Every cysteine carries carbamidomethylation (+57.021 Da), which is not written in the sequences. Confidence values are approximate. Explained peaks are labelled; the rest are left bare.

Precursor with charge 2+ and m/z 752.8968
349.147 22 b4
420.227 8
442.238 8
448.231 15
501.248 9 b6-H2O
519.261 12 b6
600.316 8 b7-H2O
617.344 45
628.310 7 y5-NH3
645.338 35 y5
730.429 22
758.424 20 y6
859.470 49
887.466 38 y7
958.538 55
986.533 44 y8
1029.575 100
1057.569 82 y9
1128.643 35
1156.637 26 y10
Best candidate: GSGFVAVEIPFT(+27.99)PR
P(correct): 35%

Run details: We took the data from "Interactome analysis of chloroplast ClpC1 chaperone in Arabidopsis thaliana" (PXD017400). Sample origin: Arabidopsis thaliana. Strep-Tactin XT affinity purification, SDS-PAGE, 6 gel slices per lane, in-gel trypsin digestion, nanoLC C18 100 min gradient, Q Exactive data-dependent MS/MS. The sample: material: rosette leaf, StrepTactin affinity eluate. Digested with trypsin. Mass spectrometer used: Q Exactive.